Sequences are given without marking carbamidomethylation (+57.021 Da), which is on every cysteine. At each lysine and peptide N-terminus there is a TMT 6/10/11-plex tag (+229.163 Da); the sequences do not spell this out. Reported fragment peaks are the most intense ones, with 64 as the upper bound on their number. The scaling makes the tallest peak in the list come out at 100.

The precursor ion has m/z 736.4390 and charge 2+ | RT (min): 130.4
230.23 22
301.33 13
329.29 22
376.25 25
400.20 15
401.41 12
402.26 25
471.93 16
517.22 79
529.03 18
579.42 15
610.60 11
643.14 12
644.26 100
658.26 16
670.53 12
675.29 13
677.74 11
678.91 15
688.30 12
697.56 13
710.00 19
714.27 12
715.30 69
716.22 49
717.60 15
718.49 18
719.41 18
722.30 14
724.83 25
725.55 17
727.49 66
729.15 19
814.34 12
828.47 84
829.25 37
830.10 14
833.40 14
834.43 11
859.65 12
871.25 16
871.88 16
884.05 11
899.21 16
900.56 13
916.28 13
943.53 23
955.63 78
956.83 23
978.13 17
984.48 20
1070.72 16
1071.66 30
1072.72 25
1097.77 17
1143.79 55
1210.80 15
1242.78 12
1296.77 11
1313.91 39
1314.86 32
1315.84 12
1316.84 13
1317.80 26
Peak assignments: 658.26 [y_6] | 828.47 [y_8 +VA] | 943.53 [y_9 +D] | 1143.79 [y_11 +AE] | 329.29 [b_1 +V] | 400.20 [b_2 +A] | 644.26 [b_4 +ED] | 814.34 [b_6 +VA] | 871.25 [b_7 +G] | 984.48 [b_8 +L] | 1097.77 [b_9 +L] | 1210.80 [b_10 +I] | 301.33 [a_1] | 715.30 [a_5] | 727.49 [parent-H2O^2+]
Best match: VAEDVAGLLISR (prob. 99%)
Modified residues: only the fixed ones
Molecular formula: C62[13C]4H115N16[15N]O20
Intensity explained: 35%
Protein's organism: Paratrimastix pyriformis
Precursor neutral mass: 1470.863 Da

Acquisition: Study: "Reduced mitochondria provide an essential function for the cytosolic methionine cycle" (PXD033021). Sample source (organism): Paratrimastix pyriformis. Experimental condition: material: cells; tmt channels: differential centrifugation subcellular fractions (LOPIT). Digest: trypsin. Acquired on Orbitrap Fusion with CID. The fragment scans are low resolution (about ±0.5 m/z).